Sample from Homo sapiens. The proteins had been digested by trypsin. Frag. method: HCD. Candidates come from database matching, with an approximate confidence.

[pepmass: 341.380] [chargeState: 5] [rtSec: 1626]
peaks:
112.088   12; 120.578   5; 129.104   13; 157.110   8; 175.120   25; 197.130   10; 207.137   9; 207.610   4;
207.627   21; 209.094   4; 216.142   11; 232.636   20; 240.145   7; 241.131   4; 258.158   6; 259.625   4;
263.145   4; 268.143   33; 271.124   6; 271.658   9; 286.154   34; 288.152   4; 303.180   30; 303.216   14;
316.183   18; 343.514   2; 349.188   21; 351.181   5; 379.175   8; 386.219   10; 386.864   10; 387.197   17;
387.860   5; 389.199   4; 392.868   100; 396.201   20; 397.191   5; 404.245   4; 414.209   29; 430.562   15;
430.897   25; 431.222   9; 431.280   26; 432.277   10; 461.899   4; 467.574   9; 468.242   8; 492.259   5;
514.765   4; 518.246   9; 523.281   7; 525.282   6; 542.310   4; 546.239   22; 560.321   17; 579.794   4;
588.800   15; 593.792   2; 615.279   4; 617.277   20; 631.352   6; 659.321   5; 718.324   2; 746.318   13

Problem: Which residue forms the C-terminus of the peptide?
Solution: Arginine, i.e. R.

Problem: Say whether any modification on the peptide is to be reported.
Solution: Nope.

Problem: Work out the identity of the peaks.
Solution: Imm-R-NH3 at 112.088; y1-H2O+ at 157.110; y1+ at 175.120; b3++ at 207.610; y3-NH3++ at 207.627; y3++ at 216.142; a2+ at 258.158; b2-H2O+ at 268.143; y4-H2O++ at 271.658; b2+ at 286.154; int MR at 288.152; y2+ at 303.216; y5++ at 316.183; y8+++ at 349.188; a3+ at 386.219; y9+++ at 392.868; b3-H2O+ at 396.201; b3-NH3+ at 397.191; b3+ at 414.209; y10+++ at 430.562; y3+ at 431.280; y8-NH3++ at 514.765; y8++ at 523.281; y4-H2O+ at 542.310; int MREE at 546.239; y4+ at 560.321; y9-H2O++ at 579.794; y9++ at 588.800; y5+ at 631.352

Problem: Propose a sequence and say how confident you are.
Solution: REQLMREEAEQKR (0.99)

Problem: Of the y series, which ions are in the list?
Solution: y1, y2, y3, y4, y5, y8, y9 and y10.

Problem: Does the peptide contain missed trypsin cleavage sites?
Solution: After R1, R6 and K12; 3 in total.